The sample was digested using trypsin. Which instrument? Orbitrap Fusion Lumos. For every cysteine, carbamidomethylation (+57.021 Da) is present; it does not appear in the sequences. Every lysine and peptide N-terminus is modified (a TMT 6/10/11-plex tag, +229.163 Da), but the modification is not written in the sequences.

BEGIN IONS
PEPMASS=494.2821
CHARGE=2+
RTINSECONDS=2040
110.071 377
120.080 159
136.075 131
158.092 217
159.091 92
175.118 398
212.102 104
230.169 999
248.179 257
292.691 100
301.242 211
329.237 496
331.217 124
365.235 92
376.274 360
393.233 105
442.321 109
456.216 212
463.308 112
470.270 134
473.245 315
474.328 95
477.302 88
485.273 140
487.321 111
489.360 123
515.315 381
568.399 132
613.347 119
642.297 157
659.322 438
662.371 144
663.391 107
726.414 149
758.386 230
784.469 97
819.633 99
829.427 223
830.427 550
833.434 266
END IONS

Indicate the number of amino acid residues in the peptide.
The peptide has 7 residues.

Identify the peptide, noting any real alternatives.
VWPGGSR (prob. 90%)

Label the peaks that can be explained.
158.092 y1-17; 159.091 imm(W); 175.118 y1; 212.102 internal PGG; 230.169 intact tag; 301.242 a1; 329.237 b1; 456.216 y5-17; 473.245 y5; 485.273 prec-18(2+); 487.321 a2; 515.315 b2; 642.297 y6-17; 659.322 y6; 726.414 b5

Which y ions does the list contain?
y1, y5 and y6.

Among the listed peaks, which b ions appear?
b1, b2 and b5.

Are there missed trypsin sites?
Zero.

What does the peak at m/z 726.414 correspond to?
m/z: 726.414 | Ion: b5 | Description: the first 5 residues (VWPGG), charge 1+